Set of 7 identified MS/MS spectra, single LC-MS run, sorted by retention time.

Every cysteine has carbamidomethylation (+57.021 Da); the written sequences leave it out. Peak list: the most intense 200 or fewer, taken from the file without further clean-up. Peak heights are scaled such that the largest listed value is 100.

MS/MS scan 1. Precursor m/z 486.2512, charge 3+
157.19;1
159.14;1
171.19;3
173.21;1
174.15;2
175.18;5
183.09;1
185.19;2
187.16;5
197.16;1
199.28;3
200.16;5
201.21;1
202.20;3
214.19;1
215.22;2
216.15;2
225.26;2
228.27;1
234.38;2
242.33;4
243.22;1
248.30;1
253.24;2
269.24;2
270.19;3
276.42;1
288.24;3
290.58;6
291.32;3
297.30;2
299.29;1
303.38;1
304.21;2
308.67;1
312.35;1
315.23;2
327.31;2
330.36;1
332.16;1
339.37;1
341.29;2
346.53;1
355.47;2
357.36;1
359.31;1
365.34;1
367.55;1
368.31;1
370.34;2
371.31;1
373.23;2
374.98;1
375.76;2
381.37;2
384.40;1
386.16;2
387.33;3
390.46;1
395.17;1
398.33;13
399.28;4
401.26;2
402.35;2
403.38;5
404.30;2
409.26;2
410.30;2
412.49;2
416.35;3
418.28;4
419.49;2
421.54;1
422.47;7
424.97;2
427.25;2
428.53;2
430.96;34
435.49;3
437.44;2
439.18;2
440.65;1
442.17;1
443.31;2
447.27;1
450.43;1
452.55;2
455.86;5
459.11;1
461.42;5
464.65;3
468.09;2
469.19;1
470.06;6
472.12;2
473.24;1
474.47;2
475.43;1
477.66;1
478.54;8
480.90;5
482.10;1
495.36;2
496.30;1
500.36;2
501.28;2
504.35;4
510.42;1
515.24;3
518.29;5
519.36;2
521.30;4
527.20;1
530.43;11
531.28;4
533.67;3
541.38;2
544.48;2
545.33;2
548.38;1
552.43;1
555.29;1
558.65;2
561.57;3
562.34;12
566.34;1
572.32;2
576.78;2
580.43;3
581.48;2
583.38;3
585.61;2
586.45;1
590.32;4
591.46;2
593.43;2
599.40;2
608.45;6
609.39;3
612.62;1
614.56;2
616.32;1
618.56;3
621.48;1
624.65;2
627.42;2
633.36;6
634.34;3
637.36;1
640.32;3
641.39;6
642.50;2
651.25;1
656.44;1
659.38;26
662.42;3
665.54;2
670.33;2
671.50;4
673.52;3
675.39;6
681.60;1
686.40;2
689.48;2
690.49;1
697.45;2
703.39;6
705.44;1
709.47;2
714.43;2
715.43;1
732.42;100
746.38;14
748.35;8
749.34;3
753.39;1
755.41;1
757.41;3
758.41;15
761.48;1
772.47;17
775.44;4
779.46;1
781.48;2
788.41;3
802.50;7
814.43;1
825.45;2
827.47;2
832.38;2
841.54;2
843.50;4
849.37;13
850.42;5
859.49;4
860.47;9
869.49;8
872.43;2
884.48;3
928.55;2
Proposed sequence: LRQPLTDDDVER
Chance of being right: 0.99
Runners-up: nothing close
Peak identities: b3 398.33 | y7 849.37 | y9^2 530.43 | y6 748.35 | y5 633.36 | b5 608.45 | y7 isotope 850.42 | y1 175.18 | y4 518.29 | y3 403.38 | b3 isotope 399.28 | b2 270.19 | y5 isotope 634.34 | y6 isotope 749.34 | b5 isotope 609.39 | y2 304.21 | b6 709.47 | y4 isotope 519.36

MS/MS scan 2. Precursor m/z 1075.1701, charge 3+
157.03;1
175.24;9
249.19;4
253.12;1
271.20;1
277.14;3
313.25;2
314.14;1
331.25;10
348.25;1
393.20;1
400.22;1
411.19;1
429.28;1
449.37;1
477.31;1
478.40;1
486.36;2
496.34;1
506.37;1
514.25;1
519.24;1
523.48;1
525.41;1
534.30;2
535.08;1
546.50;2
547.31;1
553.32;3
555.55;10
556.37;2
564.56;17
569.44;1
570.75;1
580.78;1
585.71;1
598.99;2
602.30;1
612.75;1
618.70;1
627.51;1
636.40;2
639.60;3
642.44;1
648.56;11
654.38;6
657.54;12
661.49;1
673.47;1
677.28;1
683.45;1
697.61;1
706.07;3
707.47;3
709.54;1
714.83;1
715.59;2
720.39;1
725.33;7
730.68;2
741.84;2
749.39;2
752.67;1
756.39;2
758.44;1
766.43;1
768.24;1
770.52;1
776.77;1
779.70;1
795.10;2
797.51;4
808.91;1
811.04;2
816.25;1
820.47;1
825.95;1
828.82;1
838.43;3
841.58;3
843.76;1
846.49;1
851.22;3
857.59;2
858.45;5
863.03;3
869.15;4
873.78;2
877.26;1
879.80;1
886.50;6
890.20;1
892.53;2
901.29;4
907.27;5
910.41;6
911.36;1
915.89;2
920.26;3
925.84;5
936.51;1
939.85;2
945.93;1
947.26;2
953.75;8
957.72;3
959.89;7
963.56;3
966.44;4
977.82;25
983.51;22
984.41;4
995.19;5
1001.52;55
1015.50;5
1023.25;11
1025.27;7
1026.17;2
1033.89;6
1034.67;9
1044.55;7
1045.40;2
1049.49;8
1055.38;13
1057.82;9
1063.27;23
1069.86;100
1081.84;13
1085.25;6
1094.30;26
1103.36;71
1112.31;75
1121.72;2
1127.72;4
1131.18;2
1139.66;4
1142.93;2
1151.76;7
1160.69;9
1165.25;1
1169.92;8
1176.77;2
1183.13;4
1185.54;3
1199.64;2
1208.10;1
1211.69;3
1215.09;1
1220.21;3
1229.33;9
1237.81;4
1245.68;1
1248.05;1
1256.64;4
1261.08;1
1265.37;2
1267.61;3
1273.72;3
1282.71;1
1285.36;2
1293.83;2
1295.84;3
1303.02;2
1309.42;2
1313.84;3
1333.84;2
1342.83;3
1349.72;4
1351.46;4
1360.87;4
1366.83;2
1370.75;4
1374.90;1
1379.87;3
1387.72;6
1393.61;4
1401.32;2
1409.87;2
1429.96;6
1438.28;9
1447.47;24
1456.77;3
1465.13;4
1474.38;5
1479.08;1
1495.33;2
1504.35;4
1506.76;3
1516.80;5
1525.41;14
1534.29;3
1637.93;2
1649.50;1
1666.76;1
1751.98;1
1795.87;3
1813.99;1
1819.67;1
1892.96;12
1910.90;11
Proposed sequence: YLATGNEHDPTGHICEDADNRVAQIDRR
Chance of being right: 0.99
Runners-up: nothing close
Peak identities: y19^2 1112.31 | y19-H2O^2 1103.36 | b9 1001.52 | b26^2 1447.47 | b9-H2O or y26^3 983.51 | y9^2 564.56 | b27^2 1525.41 | b17-H2O 1892.96 | y11^2 657.54 | b17 1910.90 | y2 331.25 | y20-H2O^2 1160.69 | y21-H2O^2 1229.33 | y1 175.24 | b26-H2O^2 1438.28 | y20^2 1169.92 | b8 886.50 | y26^2 1474.38 | a2 249.19 | b13 1393.61 | y9 1127.72 | b12 1256.64 | b16 1795.87 | y11-H2O 1295.84 | b2 277.14 | y11 1313.84 | b14 1506.76 | b7 749.39 | y7 857.59 | b11 1199.64

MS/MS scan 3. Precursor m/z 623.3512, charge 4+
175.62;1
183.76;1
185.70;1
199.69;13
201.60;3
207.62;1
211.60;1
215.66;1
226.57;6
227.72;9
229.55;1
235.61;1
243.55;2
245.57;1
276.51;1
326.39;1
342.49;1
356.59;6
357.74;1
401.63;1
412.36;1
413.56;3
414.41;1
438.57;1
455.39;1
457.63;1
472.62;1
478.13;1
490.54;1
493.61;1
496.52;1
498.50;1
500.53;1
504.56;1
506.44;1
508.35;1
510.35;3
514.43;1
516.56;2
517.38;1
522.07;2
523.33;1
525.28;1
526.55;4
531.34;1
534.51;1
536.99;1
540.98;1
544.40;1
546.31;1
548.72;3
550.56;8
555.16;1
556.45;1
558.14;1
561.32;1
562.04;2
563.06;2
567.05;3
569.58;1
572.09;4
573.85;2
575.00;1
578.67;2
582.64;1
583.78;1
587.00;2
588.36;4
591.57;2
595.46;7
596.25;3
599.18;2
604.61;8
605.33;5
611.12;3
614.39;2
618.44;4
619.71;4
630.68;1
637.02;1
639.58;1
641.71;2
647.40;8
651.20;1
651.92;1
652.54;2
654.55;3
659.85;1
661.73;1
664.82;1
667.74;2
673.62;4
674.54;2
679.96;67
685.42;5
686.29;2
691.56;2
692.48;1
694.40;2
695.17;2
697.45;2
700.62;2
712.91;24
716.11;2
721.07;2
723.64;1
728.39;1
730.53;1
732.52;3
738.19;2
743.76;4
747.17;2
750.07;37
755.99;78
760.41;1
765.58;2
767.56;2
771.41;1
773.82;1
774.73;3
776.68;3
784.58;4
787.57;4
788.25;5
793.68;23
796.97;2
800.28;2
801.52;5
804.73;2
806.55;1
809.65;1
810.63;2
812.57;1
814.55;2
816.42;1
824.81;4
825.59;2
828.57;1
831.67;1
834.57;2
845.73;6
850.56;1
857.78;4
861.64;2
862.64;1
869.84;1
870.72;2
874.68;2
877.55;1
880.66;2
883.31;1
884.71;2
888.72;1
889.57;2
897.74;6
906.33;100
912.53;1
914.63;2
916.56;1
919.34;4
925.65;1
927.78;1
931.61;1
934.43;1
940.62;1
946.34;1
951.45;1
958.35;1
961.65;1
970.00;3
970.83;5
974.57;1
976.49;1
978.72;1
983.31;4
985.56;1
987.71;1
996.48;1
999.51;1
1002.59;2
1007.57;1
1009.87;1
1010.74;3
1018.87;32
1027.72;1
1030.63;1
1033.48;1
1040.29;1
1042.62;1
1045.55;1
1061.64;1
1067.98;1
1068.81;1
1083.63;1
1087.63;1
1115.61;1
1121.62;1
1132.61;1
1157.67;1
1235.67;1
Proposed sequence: LIEVPKPNTEGREIIFQIHTR
Chance of being right: 0.99
Runners-up: nothing close
Peak identities: y15^2 906.33 | y12^2 750.07 | y17^2 1018.87 | y15^3 604.61 | b15^2 845.73 | y11^2 685.42 | y6 801.52 | b17^2 983.31 | y5 654.55 | b13^2 732.52 | y7 914.63

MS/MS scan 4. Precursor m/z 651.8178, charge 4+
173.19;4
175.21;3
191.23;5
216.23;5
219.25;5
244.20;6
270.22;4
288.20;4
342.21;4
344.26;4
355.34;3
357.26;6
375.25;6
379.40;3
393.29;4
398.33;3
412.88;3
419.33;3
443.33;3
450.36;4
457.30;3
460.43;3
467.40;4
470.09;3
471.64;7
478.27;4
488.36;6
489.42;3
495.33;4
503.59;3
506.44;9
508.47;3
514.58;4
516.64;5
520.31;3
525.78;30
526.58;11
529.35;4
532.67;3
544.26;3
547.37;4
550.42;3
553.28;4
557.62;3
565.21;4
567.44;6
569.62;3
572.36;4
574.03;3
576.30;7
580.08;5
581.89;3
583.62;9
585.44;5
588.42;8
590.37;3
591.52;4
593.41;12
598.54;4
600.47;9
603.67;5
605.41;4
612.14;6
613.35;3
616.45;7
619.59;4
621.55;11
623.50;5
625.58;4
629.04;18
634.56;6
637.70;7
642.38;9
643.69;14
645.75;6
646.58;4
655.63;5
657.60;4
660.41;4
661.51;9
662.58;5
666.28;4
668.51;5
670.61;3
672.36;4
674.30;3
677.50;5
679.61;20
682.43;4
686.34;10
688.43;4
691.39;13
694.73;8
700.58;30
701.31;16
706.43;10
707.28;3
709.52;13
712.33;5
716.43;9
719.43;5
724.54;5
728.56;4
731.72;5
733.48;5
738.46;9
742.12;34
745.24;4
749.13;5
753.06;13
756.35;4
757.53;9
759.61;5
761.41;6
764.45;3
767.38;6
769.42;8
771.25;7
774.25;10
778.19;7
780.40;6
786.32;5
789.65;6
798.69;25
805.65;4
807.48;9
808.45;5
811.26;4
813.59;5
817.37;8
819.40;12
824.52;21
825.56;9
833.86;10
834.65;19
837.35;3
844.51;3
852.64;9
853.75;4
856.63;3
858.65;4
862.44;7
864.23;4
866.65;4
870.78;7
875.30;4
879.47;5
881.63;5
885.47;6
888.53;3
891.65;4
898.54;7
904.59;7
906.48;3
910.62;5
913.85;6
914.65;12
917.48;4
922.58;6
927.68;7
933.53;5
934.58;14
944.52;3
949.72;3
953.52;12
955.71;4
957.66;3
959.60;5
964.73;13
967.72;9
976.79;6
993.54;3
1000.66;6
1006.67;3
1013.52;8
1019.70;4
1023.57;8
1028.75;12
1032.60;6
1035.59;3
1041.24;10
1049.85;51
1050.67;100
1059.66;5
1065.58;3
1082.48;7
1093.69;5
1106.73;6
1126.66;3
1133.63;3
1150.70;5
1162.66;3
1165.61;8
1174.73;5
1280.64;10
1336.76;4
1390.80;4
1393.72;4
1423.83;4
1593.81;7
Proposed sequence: MSSSIPASHISLLDDPEDGYDKVK
Chance of being right: 0.99
Runners-up: nothing close
Peak identities: y9 1050.67 | y19^2 or b20-H2O^2 1049.85 | y19^3 700.58 | y9^2 525.78 | y7 824.52 | y6 709.52 | y6-H2O 691.39 | y8 953.52 | y11 1280.64 | y19-H2O^2 1041.24 | y10^2 583.62 | b10^2 or b5 506.44 | y7-NH3 807.48 | y20^3 738.46 | y7 isotope 825.56 | y10 1165.61 | b9 898.54 | y14 1593.81 | y9-H2O 1032.60 | b8 761.41 | b4-H2O 375.25 | y7-NH3 isotope 808.45 | b2 219.25 | y12 1393.72 | b4 393.29 | b3-H2O 288.20

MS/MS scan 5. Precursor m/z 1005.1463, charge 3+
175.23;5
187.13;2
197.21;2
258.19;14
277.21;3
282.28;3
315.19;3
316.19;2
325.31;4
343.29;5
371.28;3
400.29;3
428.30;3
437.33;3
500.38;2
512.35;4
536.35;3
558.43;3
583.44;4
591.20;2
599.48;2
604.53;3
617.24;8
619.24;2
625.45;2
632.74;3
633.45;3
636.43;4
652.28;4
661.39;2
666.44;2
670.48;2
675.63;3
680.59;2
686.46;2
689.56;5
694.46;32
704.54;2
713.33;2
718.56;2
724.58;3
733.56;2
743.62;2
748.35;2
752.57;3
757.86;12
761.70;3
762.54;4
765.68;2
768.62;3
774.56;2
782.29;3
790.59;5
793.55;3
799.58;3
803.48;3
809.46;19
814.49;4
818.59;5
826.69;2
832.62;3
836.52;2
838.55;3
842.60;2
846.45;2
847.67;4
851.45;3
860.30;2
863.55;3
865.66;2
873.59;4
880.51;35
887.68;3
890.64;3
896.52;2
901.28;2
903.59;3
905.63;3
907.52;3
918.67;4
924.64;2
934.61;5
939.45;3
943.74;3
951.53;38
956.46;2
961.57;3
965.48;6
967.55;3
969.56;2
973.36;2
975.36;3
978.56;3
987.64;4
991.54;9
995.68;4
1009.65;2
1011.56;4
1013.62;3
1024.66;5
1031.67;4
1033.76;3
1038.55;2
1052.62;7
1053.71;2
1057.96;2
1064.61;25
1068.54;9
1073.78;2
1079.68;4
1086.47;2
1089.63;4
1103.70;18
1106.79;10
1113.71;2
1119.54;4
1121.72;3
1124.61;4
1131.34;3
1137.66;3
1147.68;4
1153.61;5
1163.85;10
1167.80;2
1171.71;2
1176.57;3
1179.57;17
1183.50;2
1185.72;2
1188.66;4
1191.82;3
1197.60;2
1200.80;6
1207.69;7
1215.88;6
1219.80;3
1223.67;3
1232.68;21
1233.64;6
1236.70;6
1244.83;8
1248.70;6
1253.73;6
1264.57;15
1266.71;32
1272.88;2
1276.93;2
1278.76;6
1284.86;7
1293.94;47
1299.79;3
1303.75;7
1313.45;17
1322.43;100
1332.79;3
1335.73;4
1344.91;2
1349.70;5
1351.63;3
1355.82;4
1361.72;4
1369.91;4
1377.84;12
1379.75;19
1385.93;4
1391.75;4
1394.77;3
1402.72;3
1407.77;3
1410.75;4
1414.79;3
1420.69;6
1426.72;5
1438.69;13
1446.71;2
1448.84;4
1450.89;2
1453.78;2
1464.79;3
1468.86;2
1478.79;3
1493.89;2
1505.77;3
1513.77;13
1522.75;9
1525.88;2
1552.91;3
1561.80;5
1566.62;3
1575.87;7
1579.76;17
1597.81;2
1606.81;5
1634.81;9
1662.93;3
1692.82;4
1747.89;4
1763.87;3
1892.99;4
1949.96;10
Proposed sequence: ADAIGPYDNDRYSPVLSDLAADGTVFDR
Chance of being right: 0.99
Runners-up: nothing close
Peak identities: y24^2 1322.43 | y23^2 1293.94 | y9 951.53 | y8 880.51 | y6 694.46 | y12 1266.71 | y10 1064.61 | y13 1379.75 | y7 809.46 | y24-H2O^2 1313.45 | y11 1179.57 | b3 258.19 | b13 1438.69 | b18 1949.96 | y21^2 1163.85 | y18^2 991.54 | b15 1634.81 | y15 1575.87 | y12-H2O 1248.70 | y1 175.23 | y13-H2O 1361.72 | b11 1188.66 | b16 1747.89 | y14 1478.79 | b12 1351.63 | y16 1662.93 | b8 803.48 | y3 437.33 | y4 536.35 | b5 428.30 | b4 371.28 | b2 187.13

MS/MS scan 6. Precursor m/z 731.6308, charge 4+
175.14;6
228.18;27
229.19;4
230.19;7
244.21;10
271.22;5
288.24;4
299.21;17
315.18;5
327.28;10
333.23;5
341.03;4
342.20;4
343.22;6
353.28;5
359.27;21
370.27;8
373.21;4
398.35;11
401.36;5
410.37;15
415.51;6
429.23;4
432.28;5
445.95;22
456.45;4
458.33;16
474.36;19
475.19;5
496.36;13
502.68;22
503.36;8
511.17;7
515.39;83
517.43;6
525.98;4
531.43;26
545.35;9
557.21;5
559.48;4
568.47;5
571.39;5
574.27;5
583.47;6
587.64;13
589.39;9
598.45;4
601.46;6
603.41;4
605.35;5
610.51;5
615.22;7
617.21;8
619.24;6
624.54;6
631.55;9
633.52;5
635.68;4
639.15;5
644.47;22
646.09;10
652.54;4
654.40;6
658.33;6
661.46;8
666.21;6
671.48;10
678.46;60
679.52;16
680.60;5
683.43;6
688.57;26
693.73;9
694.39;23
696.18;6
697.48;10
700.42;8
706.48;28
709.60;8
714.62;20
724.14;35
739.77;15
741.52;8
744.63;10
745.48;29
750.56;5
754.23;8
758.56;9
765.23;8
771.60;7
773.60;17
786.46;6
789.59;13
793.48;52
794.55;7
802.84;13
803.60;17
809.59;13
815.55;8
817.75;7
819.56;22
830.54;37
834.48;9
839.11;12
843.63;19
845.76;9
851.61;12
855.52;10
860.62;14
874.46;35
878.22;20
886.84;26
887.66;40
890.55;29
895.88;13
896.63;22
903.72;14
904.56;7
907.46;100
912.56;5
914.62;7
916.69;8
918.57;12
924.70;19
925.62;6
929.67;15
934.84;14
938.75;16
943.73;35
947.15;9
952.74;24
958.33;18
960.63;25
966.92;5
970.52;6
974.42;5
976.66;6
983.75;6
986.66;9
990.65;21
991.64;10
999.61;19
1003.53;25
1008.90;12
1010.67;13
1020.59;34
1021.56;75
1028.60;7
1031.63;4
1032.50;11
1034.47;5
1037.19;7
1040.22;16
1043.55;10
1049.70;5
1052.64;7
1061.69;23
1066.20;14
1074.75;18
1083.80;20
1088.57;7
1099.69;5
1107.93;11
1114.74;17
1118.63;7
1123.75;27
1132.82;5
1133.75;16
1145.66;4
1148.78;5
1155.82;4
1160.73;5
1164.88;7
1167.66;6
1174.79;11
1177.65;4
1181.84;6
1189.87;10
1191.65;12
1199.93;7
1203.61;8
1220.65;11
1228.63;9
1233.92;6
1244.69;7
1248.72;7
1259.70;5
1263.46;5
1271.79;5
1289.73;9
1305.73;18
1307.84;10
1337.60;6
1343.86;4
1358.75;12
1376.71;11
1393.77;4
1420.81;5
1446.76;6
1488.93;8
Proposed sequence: GGLVAFNVEGVHAHDLSSILNDYGVAIR
Chance of being right: 0.99
Runners-up: nothing close
Peak identities: y8 907.46 | y5 515.39 | y6 678.46 | y7 793.48 | b19-H2O^2 943.73 | y9 1020.59 | b22^2 1123.75 | b3 228.18 | y9-NH3 1003.53 | b19^2 952.74 | y18^2 990.65 | y3 359.27 | y20^2 1083.80 | b17-H2O^2 843.63 | b22-H2O^2 1114.74 | y6 isotope 679.52 | y10 1133.75 | y4 458.33 | b21^2 1066.20 | y11 1220.65 | b5 398.35 | b4 327.28 | b11 1043.55 | y12 1307.84 | y12-H2O 1289.73 | b6 545.35 | b8 758.56 | a5 370.27 | y6-NH3 661.46 | y7 isotope 794.55 | y1 175.14 | y2-NH3 271.22 | y13 1420.81 | y2 288.24

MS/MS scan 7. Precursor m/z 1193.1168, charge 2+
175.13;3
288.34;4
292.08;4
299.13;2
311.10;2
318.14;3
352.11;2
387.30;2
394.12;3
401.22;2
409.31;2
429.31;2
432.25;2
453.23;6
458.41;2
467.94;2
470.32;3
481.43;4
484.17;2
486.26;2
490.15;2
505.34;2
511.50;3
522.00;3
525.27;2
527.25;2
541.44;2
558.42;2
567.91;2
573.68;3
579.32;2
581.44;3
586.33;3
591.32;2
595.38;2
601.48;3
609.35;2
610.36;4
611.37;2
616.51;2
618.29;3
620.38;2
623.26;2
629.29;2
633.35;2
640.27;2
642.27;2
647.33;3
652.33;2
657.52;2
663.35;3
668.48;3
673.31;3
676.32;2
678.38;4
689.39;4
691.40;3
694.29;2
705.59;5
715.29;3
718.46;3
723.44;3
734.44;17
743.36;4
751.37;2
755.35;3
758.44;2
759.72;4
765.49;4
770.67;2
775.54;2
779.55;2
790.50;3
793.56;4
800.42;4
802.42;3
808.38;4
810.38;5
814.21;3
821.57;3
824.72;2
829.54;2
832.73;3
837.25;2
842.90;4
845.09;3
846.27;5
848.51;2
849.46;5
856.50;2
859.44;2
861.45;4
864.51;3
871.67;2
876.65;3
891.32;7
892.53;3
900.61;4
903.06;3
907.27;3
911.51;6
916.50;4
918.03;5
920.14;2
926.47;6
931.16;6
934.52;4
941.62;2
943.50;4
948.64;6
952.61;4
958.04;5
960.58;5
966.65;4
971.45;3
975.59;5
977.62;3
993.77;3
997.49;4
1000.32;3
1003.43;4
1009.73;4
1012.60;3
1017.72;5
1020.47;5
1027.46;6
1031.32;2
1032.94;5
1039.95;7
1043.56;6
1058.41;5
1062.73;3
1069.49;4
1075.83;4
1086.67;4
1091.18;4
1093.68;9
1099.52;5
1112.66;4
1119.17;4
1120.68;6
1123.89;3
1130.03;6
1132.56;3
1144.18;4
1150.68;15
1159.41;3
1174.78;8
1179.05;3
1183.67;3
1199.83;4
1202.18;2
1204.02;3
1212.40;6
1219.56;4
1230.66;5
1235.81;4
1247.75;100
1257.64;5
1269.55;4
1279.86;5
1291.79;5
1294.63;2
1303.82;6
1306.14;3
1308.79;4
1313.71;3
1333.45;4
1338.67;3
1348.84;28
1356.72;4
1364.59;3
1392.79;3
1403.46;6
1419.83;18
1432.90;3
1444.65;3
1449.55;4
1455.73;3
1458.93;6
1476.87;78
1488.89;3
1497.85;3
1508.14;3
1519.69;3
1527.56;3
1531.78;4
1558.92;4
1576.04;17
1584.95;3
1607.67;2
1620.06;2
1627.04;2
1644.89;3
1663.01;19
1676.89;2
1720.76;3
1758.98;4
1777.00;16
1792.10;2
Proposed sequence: LGFYQNSVGATPGPFDSFLVLR
Chance of being right: 0.99
Runners-up: nothing close
Peak identities: y11 1247.75 | y14 1476.87 | y12 1348.84 | y16 1663.01 | y13 1419.83 | y6 734.44 | y15 1576.04 | y17 1777.00 | y10 1150.68 | y9 1093.68 | b11-H2O 1120.68 | b10-NH3 1020.47 | y7 849.46 | b7 810.38 | y17-H2O 1758.98 | y15-NH3 1558.92 | y2 288.34 | b6 723.44 | y1 175.13 | b5-H2O 591.32 | y3 387.30 | b5 609.35

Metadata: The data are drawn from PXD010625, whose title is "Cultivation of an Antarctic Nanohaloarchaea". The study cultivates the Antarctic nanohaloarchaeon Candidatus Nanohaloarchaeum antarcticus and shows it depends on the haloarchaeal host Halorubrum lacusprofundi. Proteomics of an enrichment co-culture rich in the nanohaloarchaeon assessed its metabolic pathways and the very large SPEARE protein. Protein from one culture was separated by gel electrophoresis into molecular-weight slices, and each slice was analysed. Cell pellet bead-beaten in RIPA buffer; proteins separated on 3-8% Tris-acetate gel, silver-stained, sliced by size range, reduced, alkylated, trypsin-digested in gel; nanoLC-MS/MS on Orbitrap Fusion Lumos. Sample details: run type: fraction series; organism: Candidatus Nanohaloarchaeum antarcticus with Halorubrum lacusprofundi (enrichment co-culture); material: cells (whole cell protein extract); extract: SDS-PAGE gel slice, in-gel trypsin digest; fraction: gel slice 52-95 kDa. Protease used: trypsin. Note that the instrument was Orbitrap Fusion Lumos. Fragment masses are of low resolution, good to about 0.5 m/z.